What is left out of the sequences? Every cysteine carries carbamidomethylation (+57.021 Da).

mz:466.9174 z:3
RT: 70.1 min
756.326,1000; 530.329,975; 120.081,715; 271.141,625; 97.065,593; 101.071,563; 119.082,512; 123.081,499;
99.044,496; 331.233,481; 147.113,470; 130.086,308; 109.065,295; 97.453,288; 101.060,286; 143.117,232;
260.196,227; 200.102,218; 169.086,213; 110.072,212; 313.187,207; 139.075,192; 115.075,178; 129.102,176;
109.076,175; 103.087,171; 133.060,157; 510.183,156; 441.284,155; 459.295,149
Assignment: FVHGEEGLAQALK
ID confidence: almost certain
Modifications: none | Molecular formula: C63H99N17O19 | Monoisotopic mass: 1397.7303 Da | Mass error: +0.0 ppm | Matched intensity: 59% | Protein: Tyrosine--tRNA ligase (CHLRE_13g606050v5, A8JAY5) | Position in protein: 374-386 | Order taken from the database: F1-G7
Ion assignments:
y1 147.113
y2 260.196
y3 331.233
y4 459.295
y5 530.329
b7 756.326
y1-H2O 129.102
y1-NH3 130.086
y4-H2O 441.284
internal-AQ 200.102
internal-AQA 271.141
internal-LAQ 313.187
immonium Q 101.071
immonium H 110.072
immonium F 120.081

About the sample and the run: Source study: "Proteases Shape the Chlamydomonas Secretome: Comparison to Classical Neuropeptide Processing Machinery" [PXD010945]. The sample comes from Chlamydomonas reinhardtii. For digestion, trypsin was used. Acquired on Orbitrap Fusion.